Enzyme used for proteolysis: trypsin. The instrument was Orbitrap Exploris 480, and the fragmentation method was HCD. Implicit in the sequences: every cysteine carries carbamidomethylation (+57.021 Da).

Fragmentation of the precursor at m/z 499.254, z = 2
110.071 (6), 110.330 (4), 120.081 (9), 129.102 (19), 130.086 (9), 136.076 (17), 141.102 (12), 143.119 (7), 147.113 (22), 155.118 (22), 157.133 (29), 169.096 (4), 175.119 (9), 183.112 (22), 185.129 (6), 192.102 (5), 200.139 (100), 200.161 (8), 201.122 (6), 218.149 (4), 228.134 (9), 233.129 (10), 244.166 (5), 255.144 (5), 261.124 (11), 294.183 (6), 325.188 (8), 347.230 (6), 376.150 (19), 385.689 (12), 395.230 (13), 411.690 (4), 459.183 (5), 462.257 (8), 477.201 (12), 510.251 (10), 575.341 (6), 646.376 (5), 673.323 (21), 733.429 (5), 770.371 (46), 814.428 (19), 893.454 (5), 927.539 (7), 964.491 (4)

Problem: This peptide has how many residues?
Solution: Its length is 8 residues.

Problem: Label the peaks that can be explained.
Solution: y1 (147.113); y2 (294.183); y3 (395.230); y4 (510.251); y5 (673.323); y6 (770.371); y6++ (385.689); b2 (228.134); b3 (325.188); y1-H2O (129.102); y1-NH3 (130.086); a2 (200.139); internal PY-CO (233.129); internal PY (261.124); internal PYD (376.150); internal PYDT (477.201); immonium F (120.081); immonium Y (136.076)

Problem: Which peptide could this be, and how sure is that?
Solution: NLPYDTFK
Certainty: secure

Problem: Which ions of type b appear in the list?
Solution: b2 and b3.

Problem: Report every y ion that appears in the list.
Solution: y1, y2, y3, y4, y5 and y6.

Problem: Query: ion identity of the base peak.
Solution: m/z 200.139 = a2; the first 2 residues (NL), charge 1+, minus CO.